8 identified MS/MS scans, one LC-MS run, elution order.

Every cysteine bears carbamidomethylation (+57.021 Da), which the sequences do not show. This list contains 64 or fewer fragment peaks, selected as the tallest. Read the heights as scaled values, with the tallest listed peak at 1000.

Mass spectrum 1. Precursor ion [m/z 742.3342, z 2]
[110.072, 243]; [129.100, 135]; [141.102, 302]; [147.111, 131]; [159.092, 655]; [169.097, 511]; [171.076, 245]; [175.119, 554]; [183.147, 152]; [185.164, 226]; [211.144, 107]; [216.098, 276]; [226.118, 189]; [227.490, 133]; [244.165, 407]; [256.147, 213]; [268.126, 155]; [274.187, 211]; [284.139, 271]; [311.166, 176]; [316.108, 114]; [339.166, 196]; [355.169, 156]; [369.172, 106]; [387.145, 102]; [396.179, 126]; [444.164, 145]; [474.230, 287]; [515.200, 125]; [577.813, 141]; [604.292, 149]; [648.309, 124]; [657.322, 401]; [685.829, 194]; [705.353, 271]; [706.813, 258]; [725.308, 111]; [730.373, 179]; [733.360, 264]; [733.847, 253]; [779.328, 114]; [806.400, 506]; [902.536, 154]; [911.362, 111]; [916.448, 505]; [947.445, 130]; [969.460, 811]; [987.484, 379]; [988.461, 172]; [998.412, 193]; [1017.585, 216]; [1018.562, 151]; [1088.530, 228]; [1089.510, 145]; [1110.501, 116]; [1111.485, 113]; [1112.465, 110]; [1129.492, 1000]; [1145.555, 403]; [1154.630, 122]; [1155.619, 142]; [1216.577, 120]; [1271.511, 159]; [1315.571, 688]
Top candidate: APWCYTTNSEVR
Estimated confidence: 0.99
Lower-ranked matches: nothing close
Matched intensity: 39% | Neutral mass: 1482.654 Da | Order not fixed by the main ion series: T7-E10
Fragment annotation:
| m/z | ion |
|---|---|
| 141.102 | a2 |
| 159.092 | imm W |
| 169.097 | b2 |
| 175.119 | y1 |
| 274.187 | y2 |
| 515.200 | b4 |
| 705.353 | y6 |
| 706.813 | y11++ |
| 806.400 | y7 |
| 969.460 | y8 |
| 1111.485 | y9-H2O |
| 1112.465 | y9-NH3 |
| 1129.492 | y9 |
| 1315.571 | y10 |

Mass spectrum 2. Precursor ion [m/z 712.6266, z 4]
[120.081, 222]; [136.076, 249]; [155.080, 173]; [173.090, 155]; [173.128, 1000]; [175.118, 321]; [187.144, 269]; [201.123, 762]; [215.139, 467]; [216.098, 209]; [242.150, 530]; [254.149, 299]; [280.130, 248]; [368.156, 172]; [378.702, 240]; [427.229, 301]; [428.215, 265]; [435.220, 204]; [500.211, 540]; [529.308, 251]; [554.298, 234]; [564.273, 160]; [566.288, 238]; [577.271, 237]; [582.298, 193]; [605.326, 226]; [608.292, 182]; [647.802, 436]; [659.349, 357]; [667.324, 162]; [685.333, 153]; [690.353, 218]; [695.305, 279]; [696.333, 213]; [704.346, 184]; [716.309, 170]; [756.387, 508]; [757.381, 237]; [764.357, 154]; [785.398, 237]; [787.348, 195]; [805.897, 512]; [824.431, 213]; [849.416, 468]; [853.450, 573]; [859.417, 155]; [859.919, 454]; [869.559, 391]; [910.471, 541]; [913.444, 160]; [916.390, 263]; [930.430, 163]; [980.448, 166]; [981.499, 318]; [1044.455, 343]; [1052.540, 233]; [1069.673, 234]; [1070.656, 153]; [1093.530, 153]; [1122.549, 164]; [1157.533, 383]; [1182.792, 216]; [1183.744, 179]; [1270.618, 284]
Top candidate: LSAVVSEVVSQTPAPTTQAAGPPPSTAQR
Estimated confidence: 0.90
Lower-ranked matches: nothing close
Matched intensity: 33% | Neutral mass: 2846.477 Da | Order not fixed by the main ion series: L1-S2, A3-T12, P13-Q18, P24-Q28
Fragment annotation:
| m/z | ion |
|---|---|
| 173.128 | a2 |
| 175.118 | y1 |
| 201.123 | b2 |
| 254.149 | b3-H2O |
| 378.702 | y7++ |
| 427.229 | y8++ |
| 428.215 | int(PTTQ) |
| 582.298 | y12-NH3++ |
| 659.349 | y6 |
| 756.387 | y7 |
| 824.431 | y17++ |
| 853.450 | y8 |
| 910.471 | y9 |
| 981.499 | y10 |
| 1052.540 | y11 |

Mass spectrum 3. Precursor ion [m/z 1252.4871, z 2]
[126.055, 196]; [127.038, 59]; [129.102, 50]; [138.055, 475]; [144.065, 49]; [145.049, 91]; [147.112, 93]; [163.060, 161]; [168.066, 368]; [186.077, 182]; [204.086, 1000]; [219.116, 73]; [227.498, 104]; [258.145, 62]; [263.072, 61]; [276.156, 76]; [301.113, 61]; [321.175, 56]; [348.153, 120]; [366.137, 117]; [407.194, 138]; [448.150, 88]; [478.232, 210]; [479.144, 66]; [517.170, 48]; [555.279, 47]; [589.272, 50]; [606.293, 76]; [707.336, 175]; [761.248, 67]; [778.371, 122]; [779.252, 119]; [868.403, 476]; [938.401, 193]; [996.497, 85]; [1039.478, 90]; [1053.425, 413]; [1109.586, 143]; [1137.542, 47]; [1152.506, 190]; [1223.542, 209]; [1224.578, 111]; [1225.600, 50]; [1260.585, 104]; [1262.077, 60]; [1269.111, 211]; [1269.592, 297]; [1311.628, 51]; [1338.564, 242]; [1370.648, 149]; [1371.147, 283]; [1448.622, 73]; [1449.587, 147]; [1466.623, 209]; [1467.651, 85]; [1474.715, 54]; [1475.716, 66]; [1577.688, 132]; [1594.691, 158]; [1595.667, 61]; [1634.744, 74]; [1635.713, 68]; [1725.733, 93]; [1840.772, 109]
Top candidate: NADM[+15.9949]SEDMQQDAVDCATQAMEK
Estimated confidence: 0.99
Lower-ranked matches: nothing close
Matched intensity: 38% | Neutral mass: 2502.960 Da | Order not fixed by the main ion series: N1-D3, S5-E6
Fragment annotation:
| m/z | ion |
|---|---|
| 129.102 | y1-H2O |
| 147.112 | y1 |
| 258.145 | y2-H2O |
| 276.156 | y2 |
| 301.113 | b3 |
| 407.194 | y3 |
| 448.150 | b4 |
| 478.232 | y4 |
| 479.144 | int(DM[+15.9949]SE) |
| 517.170 | b5-H2O |
| 589.272 | y5-NH3 |
| 606.293 | y5 |
| 707.336 | y6 |
| 761.248 | b7-H2O |
| 778.371 | y7 |
| 779.252 | b7 |
| 938.401 | y8 |
| 1053.425 | y9 |
| 1152.506 | y10 |
| 1223.542 | y11 |
| 1338.564 | y12 |
| 1448.622 | y13-H2O |
| 1449.587 | y13-NH3 |
| 1466.623 | y13 |
| 1594.691 | y14 |
| 1725.733 | y15 |
| 1840.772 | y16 |

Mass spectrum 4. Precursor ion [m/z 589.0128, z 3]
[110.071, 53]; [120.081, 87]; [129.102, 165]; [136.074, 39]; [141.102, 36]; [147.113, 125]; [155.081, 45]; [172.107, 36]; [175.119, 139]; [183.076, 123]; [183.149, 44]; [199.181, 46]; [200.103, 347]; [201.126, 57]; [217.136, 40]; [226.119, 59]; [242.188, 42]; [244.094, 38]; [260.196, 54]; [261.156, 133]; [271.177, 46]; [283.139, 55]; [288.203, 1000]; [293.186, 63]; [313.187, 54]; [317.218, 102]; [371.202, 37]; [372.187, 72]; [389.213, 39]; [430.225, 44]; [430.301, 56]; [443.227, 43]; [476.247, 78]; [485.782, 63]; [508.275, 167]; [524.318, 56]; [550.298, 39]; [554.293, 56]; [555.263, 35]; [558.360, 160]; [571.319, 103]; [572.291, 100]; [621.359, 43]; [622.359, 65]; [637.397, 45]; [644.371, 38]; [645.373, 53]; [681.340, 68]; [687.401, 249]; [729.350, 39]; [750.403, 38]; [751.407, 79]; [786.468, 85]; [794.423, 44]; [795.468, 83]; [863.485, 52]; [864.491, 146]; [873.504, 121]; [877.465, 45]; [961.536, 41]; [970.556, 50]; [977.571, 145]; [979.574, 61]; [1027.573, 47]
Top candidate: LKGPQITGPSVEGALGLK
Estimated confidence: 0.99
Lower-ranked matches: nothing close
Matched intensity: 29% | Neutral mass: 1764.017 Da | Order not fixed by the main ion series: L1-K2, G3-Q5, G13-A14
Fragment annotation:
| m/z | ion |
|---|---|
| 129.102 | y1-H2O |
| 141.102 | b3-H2O++ |
| 147.113 | y1 |
| 242.188 | b2 |
| 260.196 | y2 |
| 283.139 | int(GPQ) |
| 317.218 | y3 |
| 430.301 | y4 |
| 485.782 | y10++ |
| 524.318 | b5 |
| 558.360 | y6 |
| 621.359 | y13++ |
| 637.397 | b6 |
| 687.401 | y7 |
| 786.468 | y8 |
| 795.468 | b8 |
| 873.504 | y9 |
| 961.536 | b10-H2O |
| 970.556 | y10 |
| 1027.573 | y11 |
Probable co-eluting peptide: AQILELPYTK (2+, m/z 588.33): b2 200.103, b3 313.187, y4 508.275, y6 750.403, y7 863.485

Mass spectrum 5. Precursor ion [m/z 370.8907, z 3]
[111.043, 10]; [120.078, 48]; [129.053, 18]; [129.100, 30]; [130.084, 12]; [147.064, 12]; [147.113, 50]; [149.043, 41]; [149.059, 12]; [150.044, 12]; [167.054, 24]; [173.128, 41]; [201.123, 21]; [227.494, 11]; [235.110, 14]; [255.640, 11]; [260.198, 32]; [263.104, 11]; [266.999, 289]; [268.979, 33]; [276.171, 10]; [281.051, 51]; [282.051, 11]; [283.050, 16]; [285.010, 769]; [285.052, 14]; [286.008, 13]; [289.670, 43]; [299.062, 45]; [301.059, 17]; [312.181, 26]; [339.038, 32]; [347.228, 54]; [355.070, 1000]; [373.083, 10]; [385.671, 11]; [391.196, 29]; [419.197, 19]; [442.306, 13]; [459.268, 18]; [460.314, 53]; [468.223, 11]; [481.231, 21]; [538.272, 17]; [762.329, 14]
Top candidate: FKDFLLSLK
Estimated confidence: 0.90
Lower-ranked matches: nothing close
Matched intensity: 10% | Neutral mass: 1109.650 Da | Order not fixed by the main ion series: F1-K2
Fragment annotation:
| m/z | ion |
|---|---|
| 120.078 | imm F |
| 130.084 | y1-NH3 |
| 147.113 | y1 |
| 260.198 | y2 |
| 276.171 | b2 |
| 347.228 | y3 |
| 391.196 | b3 |
| 442.306 | y4-H2O |
| 460.314 | y4 |
| 538.272 | b4 |

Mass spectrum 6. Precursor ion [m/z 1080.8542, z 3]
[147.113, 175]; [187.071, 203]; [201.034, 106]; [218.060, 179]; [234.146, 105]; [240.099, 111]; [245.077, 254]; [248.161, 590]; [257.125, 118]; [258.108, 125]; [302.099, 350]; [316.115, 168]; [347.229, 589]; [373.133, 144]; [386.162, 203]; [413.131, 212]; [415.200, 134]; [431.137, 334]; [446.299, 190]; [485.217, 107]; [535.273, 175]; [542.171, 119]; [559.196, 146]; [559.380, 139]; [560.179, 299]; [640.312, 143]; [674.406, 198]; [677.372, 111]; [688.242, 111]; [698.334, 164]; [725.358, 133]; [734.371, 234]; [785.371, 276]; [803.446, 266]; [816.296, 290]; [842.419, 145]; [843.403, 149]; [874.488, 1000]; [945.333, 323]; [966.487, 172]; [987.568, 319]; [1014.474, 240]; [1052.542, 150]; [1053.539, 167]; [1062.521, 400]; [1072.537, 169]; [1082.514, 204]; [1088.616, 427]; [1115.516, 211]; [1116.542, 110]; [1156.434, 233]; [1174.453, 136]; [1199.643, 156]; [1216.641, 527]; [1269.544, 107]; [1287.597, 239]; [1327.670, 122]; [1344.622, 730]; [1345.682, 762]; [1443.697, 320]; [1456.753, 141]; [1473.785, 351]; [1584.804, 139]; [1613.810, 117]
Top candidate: GCPAVM[+15.9949]PIDHVYGTLGIVGATTTQSYSDVSK
Estimated confidence: 0.90
Lower-ranked matches: nothing close
Matched intensity: 20% | Neutral mass: 3239.541 Da | Order not fixed by the main ion series: G1-C2, P3-V5, M6-L15, G16-I17, A20-T21, T23-Q24, S27-V29
Fragment annotation:
| m/z | ion |
|---|---|
| 147.113 | y1 |
| 218.060 | b2 |
| 234.146 | y2 |
| 485.217 | b5 |
| 535.273 | y5 |
| 698.334 | y6 |
| 785.371 | y7 |
| 1014.474 | y9 |
| 1115.516 | y10 |
| 1287.597 | y12 |
| 1344.622 | y13 |
| 1443.697 | y14 |
| 1613.810 | y16 |

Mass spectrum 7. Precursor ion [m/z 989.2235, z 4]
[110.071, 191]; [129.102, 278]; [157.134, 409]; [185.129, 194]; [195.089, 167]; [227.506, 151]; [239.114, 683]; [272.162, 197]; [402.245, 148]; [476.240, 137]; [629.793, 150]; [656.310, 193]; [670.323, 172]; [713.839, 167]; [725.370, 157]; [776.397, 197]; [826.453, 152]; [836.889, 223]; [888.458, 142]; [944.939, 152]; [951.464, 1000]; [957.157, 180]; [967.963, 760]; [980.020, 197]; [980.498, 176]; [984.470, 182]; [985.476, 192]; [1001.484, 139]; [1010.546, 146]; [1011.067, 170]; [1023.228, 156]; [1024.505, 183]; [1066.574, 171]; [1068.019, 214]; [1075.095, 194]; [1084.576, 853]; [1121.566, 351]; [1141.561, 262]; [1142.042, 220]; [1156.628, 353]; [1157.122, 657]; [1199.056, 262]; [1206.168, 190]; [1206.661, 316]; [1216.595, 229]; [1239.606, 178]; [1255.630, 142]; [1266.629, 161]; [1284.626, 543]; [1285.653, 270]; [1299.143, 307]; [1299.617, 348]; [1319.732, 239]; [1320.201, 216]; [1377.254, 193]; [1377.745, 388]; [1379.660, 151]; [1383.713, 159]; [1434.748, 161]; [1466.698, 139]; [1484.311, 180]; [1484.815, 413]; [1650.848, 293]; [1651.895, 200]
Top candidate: THSDSKPYGPTSVSLDFSLPGMEHVYGIPEHADNLR
Estimated confidence: 0.90
Lower-ranked matches: nothing close
Matched intensity: 41% | Neutral mass: 3952.865 Da | Order not fixed by the main ion series: T1-H2, S3-K6, P7-S12, P20-H24, G27-I28, P29-E30, H31-D33, N34-R36
Fragment annotation:
| m/z | ion |
|---|---|
| 110.071 | imm H |
| 239.114 | b2 |
| 402.245 | y3 |
| 476.240 | y8++ |
| 629.793 | b12++ |
| 656.310 | b6 |
| 670.323 | b13-H2O++ |
| 713.839 | b14-H2O++ |
| 725.370 | y6 |
| 836.889 | b16++ |
| 944.939 | b18-H2O++ |
| 951.464 | y8 |
| 967.963 | y17++ |
| 1001.484 | b19-H2O++ |
| 1024.505 | y18++ |
| 1068.019 | y19++ |
| 1121.566 | y10 |
| 1141.561 | y20++ |
| 1199.056 | y21++ |
| 1255.630 | y22++ |
| 1266.629 | y11-H2O |
| 1284.626 | y11 |
| 1299.143 | y23++ |
| 1383.713 | y12 |

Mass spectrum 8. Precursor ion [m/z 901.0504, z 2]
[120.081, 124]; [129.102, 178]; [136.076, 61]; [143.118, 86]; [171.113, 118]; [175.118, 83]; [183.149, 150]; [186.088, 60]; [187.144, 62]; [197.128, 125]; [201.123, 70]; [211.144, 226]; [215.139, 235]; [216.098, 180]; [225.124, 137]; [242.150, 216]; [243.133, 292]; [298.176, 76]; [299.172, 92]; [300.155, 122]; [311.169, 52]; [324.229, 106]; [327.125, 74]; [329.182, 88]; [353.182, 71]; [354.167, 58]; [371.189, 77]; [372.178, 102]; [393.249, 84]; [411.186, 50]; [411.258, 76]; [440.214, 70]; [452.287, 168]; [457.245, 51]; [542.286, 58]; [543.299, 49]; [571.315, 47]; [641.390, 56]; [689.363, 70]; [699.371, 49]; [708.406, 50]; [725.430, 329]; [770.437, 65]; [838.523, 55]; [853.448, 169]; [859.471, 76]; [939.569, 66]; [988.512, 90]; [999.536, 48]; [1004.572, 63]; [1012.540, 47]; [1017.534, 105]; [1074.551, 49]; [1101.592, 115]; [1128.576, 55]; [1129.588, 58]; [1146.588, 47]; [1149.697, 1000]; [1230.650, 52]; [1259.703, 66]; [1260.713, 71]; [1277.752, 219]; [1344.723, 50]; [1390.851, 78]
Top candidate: SLPLLQPLTLPPGLSVR
Estimated confidence: 0.99
Lower-ranked matches: nothing close
Matched intensity: 35% | Neutral mass: 1800.086 Da | Order not fixed by the main ion series: S1-L2, P7-L8, P11-V16
Fragment annotation:
| m/z | ion |
|---|---|
| 175.118 | y1 |
| 201.123 | b2 |
| 298.176 | b3 |
| 324.229 | int(LPL) |
| 393.249 | b4-H2O |
| 411.258 | b4 |
| 452.287 | int(PLLQ) |
| 708.406 | y7-NH3 |
| 725.430 | y7 |
| 838.523 | y8 |
| 939.569 | y9 |
| 1149.697 | y11 |
| 1260.713 | y12-NH3 |
| 1277.752 | y12 |
| 1390.851 | y13 |

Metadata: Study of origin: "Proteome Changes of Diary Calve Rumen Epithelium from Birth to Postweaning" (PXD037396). The sample comes from Bos taurus. Peptides were generated by digestion with trypsin. MS instrument: Q Exactive HF | fragmentation: HCD.